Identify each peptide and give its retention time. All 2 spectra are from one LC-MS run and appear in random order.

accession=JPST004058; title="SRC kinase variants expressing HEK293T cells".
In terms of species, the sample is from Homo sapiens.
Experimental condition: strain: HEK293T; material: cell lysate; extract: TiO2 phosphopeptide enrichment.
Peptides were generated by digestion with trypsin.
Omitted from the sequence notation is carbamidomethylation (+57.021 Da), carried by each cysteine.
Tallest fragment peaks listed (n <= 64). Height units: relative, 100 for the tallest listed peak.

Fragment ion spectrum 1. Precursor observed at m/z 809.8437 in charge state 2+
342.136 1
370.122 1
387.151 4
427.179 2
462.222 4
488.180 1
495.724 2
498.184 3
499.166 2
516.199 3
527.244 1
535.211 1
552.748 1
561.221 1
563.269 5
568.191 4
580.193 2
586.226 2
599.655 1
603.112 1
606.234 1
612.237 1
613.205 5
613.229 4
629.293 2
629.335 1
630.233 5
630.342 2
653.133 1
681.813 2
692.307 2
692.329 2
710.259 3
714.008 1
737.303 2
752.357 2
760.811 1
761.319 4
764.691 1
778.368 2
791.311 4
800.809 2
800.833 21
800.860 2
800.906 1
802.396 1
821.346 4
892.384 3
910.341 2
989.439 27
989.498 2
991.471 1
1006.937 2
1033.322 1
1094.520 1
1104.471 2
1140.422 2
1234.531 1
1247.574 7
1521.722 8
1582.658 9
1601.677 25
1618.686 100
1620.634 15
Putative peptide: QEEENPAEETGEEK (99%)
Marked peaks:
342.136 1 unassigned
370.122 1 b3-NH3+
387.151 4 b3+
427.179 2 PAEE internal
462.222 4 y4+
488.180 1 unassigned
495.724 2 unassigned
498.184 3 b4-H2O+
499.166 2 b4-NH3+
516.199 3 b4+
527.244 1 unassigned
535.211 1 unassigned
552.748 1 unassigned
561.221 1 unassigned
563.269 5 y5+
568.191 4 unassigned
580.193 2 unassigned
586.226 2 unassigned
599.655 1 unassigned
603.112 1 unassigned
606.234 1 unassigned
612.237 1 b5-H2O+
613.205 5 b5-NH3+
613.229 4 unassigned
629.293 2 unassigned
629.335 1 unassigned
630.233 5 b5+
630.342 2 unassigned
653.133 1 unassigned
681.813 2 unassigned
692.307 2 y6+
692.329 2 unassigned
710.259 3 b6-NH3+
714.008 1 unassigned
737.303 2 y13-NH3++
752.357 2 unassigned
760.811 1 unassigned
761.319 4 unassigned
764.691 1 unassigned
778.368 2 unassigned
791.311 4 unassigned
800.809 2 unassigned
800.833 21 parent-H2O++
800.860 2 unassigned
800.906 1 unassigned
802.396 1 unassigned
821.346 4 y7+
892.384 3 y8+
910.341 2 b8-NH3+
989.439 27 y9+
989.498 2 unassigned
991.471 1 unassigned
1006.937 2 unassigned
1033.322 1 unassigned
1094.520 1 unassigned
1104.471 2 unassigned
1140.422 2 b10-NH3+
1234.531 1 unassigned
1247.574 7 unassigned
1521.722 8 unassigned
1582.658 9 unassigned
1601.677 25 unassigned
1618.686 100 unassigned
1620.634 15 unassigned
Retention time: 14.4 min

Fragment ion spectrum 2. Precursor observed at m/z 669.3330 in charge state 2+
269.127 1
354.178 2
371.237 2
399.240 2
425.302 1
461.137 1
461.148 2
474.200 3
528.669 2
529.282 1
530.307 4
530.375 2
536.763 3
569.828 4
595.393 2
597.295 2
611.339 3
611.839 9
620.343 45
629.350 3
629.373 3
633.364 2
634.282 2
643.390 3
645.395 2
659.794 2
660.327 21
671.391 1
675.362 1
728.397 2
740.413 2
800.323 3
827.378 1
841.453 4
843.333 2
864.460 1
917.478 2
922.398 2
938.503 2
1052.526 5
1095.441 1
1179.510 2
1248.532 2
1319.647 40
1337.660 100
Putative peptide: ERLES[Phospho]LNIQR (99%)
Marked peaks:
269.127 1 b2-NH3+
354.178 2 unassigned
371.237 2 a3+
399.240 2 b3+
425.302 1 unassigned
461.137 1 unassigned
461.148 2 unassigned
474.200 3 unassigned
528.669 2 unassigned
529.282 1 unassigned
530.307 4 y4+
530.375 2 unassigned
536.763 3 unassigned
569.828 4 unassigned
595.393 2 unassigned
597.295 2 b5-H3PO4+
611.339 3 unassigned
611.839 9 unassigned
620.343 45 parent-H3PO4++
629.350 3 unassigned
629.373 3 unassigned
633.364 2 unassigned
634.282 2 unassigned
643.390 3 y5+
645.395 2 unassigned
659.794 2 unassigned
660.327 21 parent-H2O++
671.391 1 unassigned
675.362 1 unassigned
728.397 2 unassigned
740.413 2 unassigned
800.323 3 unassigned
827.378 1 unassigned
841.453 4 y7-H3PO4+
843.333 2 unassigned
864.460 1 unassigned
917.478 2 unassigned
922.398 2 b7+
938.503 2 unassigned
1052.526 5 y8+
1095.441 1 unassigned
1179.510 2 unassigned
1248.532 2 unassigned
1319.647 40 unassigned
1337.660 100 parent+
Retention time: 28.6 min